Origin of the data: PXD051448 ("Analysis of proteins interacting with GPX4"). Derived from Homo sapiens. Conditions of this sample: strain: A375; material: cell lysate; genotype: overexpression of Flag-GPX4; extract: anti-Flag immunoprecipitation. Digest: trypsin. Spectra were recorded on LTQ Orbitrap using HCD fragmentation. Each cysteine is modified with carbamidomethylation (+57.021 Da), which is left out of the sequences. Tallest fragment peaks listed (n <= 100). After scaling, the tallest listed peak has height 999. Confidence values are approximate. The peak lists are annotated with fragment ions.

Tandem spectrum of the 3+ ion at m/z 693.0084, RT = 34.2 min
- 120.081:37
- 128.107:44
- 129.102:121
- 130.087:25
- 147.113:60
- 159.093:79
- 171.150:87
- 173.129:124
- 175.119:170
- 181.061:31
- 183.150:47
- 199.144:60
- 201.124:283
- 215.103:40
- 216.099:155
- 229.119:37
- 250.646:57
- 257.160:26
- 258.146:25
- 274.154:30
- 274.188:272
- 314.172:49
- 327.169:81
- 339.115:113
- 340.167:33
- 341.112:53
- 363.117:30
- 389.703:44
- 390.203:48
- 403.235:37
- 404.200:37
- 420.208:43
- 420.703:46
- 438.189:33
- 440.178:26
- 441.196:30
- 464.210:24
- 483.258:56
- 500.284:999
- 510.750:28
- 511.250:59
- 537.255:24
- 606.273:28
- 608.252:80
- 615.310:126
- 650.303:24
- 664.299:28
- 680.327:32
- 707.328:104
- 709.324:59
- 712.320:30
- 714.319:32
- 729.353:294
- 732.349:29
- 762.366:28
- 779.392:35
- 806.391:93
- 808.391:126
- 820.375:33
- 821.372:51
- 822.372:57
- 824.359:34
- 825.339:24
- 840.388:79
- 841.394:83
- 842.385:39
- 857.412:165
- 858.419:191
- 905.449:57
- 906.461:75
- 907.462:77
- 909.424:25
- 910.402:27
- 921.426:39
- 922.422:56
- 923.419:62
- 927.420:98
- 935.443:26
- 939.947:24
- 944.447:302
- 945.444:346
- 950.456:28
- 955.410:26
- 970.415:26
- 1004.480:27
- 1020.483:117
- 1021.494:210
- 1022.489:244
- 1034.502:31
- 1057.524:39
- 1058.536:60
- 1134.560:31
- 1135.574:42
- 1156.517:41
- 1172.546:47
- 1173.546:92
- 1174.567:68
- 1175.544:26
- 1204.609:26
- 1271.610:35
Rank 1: unassigned
Observed mass: 2076.003 Da